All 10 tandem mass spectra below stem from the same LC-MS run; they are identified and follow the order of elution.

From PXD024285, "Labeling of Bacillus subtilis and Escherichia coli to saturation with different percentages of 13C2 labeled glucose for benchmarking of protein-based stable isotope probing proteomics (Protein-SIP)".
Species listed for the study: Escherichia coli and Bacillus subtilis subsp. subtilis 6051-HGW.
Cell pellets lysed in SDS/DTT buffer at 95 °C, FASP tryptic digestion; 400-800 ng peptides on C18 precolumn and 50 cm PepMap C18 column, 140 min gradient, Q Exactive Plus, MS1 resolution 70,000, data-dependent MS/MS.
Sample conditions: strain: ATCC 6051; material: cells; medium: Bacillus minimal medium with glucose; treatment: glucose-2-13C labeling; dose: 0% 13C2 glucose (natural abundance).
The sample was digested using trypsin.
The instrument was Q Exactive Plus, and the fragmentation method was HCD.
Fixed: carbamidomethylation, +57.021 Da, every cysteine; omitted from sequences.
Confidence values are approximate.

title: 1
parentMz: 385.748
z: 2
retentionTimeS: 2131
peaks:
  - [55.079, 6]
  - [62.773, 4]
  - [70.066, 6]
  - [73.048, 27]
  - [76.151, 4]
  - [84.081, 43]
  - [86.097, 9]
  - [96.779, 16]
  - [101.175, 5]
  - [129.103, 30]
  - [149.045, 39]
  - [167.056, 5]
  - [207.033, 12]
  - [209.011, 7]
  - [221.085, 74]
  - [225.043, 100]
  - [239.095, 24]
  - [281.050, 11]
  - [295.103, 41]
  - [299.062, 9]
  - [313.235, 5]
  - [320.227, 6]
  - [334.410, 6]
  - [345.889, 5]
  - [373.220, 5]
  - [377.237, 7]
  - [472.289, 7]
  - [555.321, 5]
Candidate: KGIVPTR
Conf.: probable
Peak annotations: 70.07 P immonium; 84.08 K-NH3 immonium; 86.10 L/I immonium; 373.22 y3; 377.24 parent-NH3^2; 472.29 y4

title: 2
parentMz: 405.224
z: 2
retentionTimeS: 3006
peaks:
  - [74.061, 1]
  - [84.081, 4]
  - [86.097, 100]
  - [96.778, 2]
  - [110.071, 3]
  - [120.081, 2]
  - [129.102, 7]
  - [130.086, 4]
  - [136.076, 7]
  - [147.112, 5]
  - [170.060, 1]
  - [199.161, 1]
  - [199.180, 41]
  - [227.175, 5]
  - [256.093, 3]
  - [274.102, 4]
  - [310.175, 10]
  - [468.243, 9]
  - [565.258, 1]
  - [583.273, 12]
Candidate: LLDGTYK
Conf.: secure
Peak annotations: 74.06 T immonium; 84.08 K-NH3 immonium; 86.10 L/I immonium; 129.10 y1-H2O; 130.09 y1-NH3; 136.08 Y immonium; 147.11 y1; 199.18 a2; 227.18 b2; 256.09 DGT-H2O internal; 274.10 DGT internal; 310.18 y2; 468.24 y4; 565.26 y5-H2O; 583.27 y5

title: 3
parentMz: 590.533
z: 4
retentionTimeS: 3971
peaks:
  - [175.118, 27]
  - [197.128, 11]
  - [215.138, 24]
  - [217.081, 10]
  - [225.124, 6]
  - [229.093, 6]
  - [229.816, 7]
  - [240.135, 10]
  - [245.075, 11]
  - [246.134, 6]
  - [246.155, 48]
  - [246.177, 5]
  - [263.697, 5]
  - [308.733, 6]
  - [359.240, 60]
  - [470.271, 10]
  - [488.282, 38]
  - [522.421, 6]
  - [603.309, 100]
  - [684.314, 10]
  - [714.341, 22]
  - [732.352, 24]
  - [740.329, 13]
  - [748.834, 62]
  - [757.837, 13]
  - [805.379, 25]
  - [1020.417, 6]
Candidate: ELEKENMERPEELEDELAR
Conf.: probable
Peak annotations: 175.12 y1; 215.14 a2; 217.08 ED-CO internal; 225.12 b2-H2O; 245.08 ED internal; 246.16 y2; 359.24 y3; 470.27 y4-H2O; 488.28 y4; 603.31 y5; 684.31 b11-H2O^2; 714.34 y6-H2O; 732.35 y6; 748.83 b12-H2O^2; 757.84 b12^2; 805.38 b13-H2O^2

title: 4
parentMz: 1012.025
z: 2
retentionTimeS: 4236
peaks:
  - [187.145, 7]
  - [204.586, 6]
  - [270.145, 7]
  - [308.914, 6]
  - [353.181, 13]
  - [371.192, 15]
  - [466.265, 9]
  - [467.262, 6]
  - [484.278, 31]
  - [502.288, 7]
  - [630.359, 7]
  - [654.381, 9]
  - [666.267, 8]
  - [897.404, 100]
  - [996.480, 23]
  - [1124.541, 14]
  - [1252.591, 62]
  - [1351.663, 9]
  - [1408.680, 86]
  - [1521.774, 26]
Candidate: TLSSIIGVQQVPEEETHR
Conf.: probable
Peak annotations: 187.15 a2; 371.19 b4-H2O; 484.28 b5-H2O; 502.29 b5; 654.38 b7-H2O; 897.40 y7; 996.48 y8; 1124.54 y9; 1252.59 y10; 1351.66 y11; 1408.68 y12; 1521.77 y13

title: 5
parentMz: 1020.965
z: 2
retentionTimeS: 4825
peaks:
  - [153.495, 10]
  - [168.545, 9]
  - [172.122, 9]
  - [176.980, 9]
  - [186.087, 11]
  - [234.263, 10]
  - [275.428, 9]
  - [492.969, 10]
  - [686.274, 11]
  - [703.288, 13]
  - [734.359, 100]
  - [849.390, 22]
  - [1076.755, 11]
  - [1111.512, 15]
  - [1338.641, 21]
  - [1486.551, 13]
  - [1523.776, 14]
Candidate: NASSDEVVQYVDPNNFSR
Conf.: probable
Peak annotations: 186.09 b2; 703.29 b7; 734.36 y6; 849.39 y7; 1111.51 y9; 1338.64 y11

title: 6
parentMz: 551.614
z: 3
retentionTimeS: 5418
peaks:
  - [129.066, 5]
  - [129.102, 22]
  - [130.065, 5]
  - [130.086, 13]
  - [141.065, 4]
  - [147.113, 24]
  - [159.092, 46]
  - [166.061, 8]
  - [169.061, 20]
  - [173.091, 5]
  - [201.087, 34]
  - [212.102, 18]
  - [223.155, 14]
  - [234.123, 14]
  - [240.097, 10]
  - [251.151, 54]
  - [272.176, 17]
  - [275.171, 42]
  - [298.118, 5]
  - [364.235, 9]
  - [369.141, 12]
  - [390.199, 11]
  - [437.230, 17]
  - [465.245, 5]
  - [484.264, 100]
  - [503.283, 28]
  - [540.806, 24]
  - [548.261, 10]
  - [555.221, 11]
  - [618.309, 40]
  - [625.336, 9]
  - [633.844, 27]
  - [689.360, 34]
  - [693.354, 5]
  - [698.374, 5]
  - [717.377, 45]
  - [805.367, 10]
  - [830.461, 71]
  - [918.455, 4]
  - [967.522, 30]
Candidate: EGAEWIHLVDLDGAK
Conf.: secure
Peak annotations: 129.07 GA internal; 129.10 y1-H2O; 130.09 y1-NH3; 147.11 y1; 159.09 W immonium; 169.06 b2-H2O; 173.09 AE-CO internal; 201.09 AE internal; 223.16 IH-CO internal; 240.10 b3-H2O; 251.15 IH internal; 275.17 y3; 364.24 IHL internal; 369.14 b4-H2O; 390.20 y4; 437.23 WIH internal; 465.25 HLVD internal; 484.26 y9^2; 503.28 y5; 540.81 y10^2; 555.22 b5-H2O; 618.31 y6; 625.34 y11-NH3^2; 633.84 y11^2; 689.36 y12-H2O^2; 717.38 y7; 805.37 b7-H2O; 830.46 y8; 918.46 b8-H2O; 967.52 y9

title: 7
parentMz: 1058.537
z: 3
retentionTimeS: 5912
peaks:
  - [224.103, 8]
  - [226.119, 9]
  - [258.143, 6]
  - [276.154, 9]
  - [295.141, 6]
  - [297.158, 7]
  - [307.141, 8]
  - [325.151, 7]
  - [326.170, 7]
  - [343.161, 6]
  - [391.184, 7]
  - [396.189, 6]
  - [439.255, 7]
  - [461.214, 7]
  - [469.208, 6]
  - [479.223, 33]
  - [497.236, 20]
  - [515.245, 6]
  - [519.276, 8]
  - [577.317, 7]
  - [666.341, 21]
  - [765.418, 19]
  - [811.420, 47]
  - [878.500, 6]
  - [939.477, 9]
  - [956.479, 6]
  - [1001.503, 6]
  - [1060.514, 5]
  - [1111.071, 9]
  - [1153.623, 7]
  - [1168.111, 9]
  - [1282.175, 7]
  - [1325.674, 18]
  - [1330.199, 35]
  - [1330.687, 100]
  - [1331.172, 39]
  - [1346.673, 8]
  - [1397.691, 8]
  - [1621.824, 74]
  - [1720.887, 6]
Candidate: TAGPSTPVEITGLNDVPQAGDQFLVFKDEK
Conf.: probable
Peak annotations: 226.12 PQ internal; 258.14 y2-H2O; 276.15 y2; 297.16 PQA internal; 326.17 PVE internal; 343.16 LND internal; 391.18 y3; 396.19 b5-H2O; 439.26 PVEI internal; 469.21 PQAGD internal; 497.24 b6-H2O; 515.25 b6; 519.28 y4; 577.32 y9^2; 666.34 y5; 765.42 y6; 811.42 y14^2; 878.50 y7; 1111.07 y20^2; 1153.62 y9; 1325.67 y11; 1330.20 y24^2; 1621.82 y14; 1720.89 y15

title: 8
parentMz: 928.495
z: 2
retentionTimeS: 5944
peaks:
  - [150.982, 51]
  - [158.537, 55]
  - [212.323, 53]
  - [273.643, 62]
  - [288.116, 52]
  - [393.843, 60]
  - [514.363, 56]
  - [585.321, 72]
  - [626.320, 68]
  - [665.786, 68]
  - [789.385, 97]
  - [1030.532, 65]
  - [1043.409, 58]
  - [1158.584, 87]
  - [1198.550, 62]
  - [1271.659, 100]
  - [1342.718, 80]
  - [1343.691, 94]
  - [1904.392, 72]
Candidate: ITEGLALQQIYSGFTSK
Conf.: probable
Peak annotations: 585.32 b6; 626.32 y6; 789.39 y7; 1030.53 y9; 1158.58 y10; 1271.66 y11; 1342.72 y12

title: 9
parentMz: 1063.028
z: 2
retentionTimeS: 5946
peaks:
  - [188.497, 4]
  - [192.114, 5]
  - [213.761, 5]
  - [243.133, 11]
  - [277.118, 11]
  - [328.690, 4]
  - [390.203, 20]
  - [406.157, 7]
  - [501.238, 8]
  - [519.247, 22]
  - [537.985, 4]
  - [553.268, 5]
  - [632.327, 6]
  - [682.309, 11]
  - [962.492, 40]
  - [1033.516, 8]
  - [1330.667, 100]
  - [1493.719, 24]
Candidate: IEFELYPEAAPGTVANFEK
Conf.: probable
Peak annotations: 243.13 b2; 277.12 EF internal; 390.20 b3; 406.16 EFE internal; 501.24 b4-H2O; 519.25 b4; 553.27 FELY internal; 632.33 b5; 962.49 y9; 1033.52 y10; 1330.67 y13; 1493.72 y14

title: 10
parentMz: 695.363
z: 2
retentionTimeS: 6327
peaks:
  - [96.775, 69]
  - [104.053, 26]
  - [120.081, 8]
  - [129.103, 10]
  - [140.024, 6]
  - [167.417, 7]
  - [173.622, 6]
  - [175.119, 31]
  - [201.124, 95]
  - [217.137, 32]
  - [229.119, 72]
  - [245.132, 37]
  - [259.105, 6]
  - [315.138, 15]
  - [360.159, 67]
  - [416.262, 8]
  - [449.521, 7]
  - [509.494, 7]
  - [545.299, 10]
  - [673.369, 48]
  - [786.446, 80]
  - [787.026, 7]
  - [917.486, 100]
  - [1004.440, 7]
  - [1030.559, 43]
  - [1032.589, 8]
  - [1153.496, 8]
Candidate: DIMLMIQEQIR
Conf.: secure
Peak annotations: 104.05 M immonium; 175.12 y1; 201.12 a2; 217.14 IM-CO internal; 229.12 b2; 245.13 IM internal; 360.16 b3; 416.26 y3; 545.30 y4; 673.37 y5; 786.45 y6; 917.49 y7; 1030.56 y8